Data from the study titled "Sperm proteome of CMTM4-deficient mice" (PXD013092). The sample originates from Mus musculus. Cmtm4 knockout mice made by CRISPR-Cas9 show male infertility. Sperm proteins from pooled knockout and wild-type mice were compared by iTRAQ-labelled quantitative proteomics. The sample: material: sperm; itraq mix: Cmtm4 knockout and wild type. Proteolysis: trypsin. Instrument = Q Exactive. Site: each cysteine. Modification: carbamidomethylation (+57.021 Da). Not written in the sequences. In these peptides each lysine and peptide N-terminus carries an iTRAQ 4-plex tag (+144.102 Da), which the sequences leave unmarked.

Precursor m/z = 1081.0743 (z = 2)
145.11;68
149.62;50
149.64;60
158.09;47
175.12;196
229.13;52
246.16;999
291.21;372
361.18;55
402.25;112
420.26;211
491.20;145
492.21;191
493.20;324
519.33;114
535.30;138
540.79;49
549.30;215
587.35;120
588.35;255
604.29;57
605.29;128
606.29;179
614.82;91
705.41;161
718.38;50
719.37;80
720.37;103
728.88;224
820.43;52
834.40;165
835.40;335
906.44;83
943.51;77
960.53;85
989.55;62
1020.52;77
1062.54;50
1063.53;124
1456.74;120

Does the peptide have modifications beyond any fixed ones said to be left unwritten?
No modification to report.

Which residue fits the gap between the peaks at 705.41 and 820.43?
A difference of 115.02 is observed; it matches aspartate (D), residue mass 115.03.

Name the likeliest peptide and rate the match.
RKEEEHMIDWVEK 0.99

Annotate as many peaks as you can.
291.21	y1
728.88	b9++
549.30	b6++
420.26	y2
705.41	y4
1456.74	b9
519.33	y3
402.25	y2-H2O
614.82	b7++
960.53	b5
943.51	b5-NH3
145.11	cleaved tag
820.43	y5
540.79	b6-NH3++

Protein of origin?
ATP synthase peripheral stalk subunit b, mitochondrial (Atp5pb, Q9CQQ7), residues 209 to 221.